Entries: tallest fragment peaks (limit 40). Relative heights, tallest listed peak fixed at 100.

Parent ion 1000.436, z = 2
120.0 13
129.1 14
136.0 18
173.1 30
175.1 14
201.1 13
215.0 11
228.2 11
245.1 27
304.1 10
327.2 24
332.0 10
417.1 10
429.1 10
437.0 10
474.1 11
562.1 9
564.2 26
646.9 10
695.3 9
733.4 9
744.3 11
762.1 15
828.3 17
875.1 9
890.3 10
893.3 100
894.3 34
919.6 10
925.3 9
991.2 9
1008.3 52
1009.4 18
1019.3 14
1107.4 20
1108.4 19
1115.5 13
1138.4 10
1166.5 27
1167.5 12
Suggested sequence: SIDESDDMVDPTMFLER (0.99)
Molecular formula: C83H130N20O33S2; Monoisotopic mass: 1998.8551 Da; Intensity explained: 51%; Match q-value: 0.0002; Precursor neutral mass: 1998.857 Da
Fragment annotation: y7 or b8 = 893.3 | y8 = 1008.3 | a2 = 173.1 | y4 = 564.2 | y9 or b10 = 1107.4 | y8 isotope = 1009.4 | b7 = 762.1 | y1 = 175.1 | imm F = 120.0 | b2 = 201.1 | b7-H2O = 744.3 | y3 or a4 = 417.1 | y2 = 304.1 | p-H2O^2+ = 991.2 | b8-H2O = 875.1 | y5 = 695.3

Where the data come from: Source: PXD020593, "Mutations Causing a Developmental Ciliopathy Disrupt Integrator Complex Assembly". Species in the dataset: Drosophila melanogaster and Homo sapiens. The protease here was trypsin. The data come from Orbitrap Fusion. MS2 resolution: low (0.5 m/z tolerance).